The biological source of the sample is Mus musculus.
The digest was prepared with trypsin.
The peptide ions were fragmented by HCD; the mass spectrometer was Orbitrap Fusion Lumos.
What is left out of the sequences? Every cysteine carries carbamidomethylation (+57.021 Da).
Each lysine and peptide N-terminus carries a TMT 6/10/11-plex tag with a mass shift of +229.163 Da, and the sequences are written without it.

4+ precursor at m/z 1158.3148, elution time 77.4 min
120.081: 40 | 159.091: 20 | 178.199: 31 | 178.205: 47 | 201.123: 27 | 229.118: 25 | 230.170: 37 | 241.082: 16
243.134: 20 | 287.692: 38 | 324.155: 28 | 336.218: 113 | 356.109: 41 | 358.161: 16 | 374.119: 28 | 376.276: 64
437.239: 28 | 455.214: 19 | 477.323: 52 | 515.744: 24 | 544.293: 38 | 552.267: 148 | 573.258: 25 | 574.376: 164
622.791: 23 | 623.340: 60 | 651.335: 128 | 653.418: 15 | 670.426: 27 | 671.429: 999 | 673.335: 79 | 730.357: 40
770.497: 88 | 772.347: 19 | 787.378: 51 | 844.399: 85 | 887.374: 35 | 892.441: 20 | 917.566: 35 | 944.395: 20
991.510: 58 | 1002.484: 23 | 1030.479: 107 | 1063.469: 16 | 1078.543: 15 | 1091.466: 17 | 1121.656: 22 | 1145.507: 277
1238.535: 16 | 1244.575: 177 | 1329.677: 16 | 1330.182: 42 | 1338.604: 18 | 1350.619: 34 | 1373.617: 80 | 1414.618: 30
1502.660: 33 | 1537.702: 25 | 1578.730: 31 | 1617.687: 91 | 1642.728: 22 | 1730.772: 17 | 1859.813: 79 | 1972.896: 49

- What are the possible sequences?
  GQEEGGGWDVEEDLELPPELDVPSGVSGSAEDGFFVPPTK
Assignment confidence: very strong, 99%

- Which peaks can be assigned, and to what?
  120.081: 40 Imm-F | 159.091: 20 Imm-W | 178.199: 31 n/a | 178.205: 47 n/a | 201.123: 27 internal VE-CO | 229.118: 25 internal VE | 230.170: 37 whole tag | 241.082: 16 n/a
243.134: 20 internal LE | 287.692: 38 y3²⁺ | 324.155: 28 internal PPE | 336.218: 113 y4²⁺ | 356.109: 41 internal EED-H2O | 358.161: 16 internal VEE | 374.119: 28 internal EED | 376.276: 64 y1
437.239: 28 internal ELPP | 455.214: 19 internal PELD | 477.323: 52 y2 | 515.744: 24 n/a | 544.293: 38 b3 | 552.267: 148 internal PPELD | 573.258: 25 n/a | 574.376: 164 y3
622.791: 23 n/a | 623.340: 60 n/a | 651.335: 128 internal PPELDV | 653.418: 15 y4-H2O | 670.426: 27 n/a | 671.429: 999 y4 | 673.335: 79 b4 | 730.357: 40 b5
770.497: 88 y5 | 772.347: 19 n/a | 787.378: 51 b6 | 844.399: 85 b7 | 887.374: 35 n/a | 892.441: 20 n/a | 917.566: 35 y6 | 944.395: 20 n/a
991.510: 58 n/a | 1002.484: 23 a8 | 1030.479: 107 b8 | 1063.469: 16 n/a | 1078.543: 15 n/a | 1091.466: 17 n/a | 1121.656: 22 y8 | 1145.507: 277 b9
1238.535: 16 n/a | 1244.575: 177 b10 | 1329.677: 16 y24²⁺ | 1330.182: 42 y24²⁺+i | 1338.604: 18 n/a | 1350.619: 34 n/a | 1373.617: 80 b11 | 1414.618: 30 n/a
1502.660: 33 b12 | 1537.702: 25 n/a | 1578.730: 31 n/a | 1617.687: 91 b13 | 1642.728: 22 n/a | 1730.772: 17 b14 | 1859.813: 79 b15 | 1972.896: 49 b16

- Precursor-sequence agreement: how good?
  Against the calculated m/z of 1158.3155, the error is -0.6 ppm.

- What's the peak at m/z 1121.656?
  The ion y8 accounts for m/z 1121.656: the last 8 residues (GFFVPPTK), charge 1+.

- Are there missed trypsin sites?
  Missed cleavages: none.

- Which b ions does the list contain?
  b3, b4, b5, b6, b7, b8, b9, b10, b11, b12, b13, b14, b15 and b16.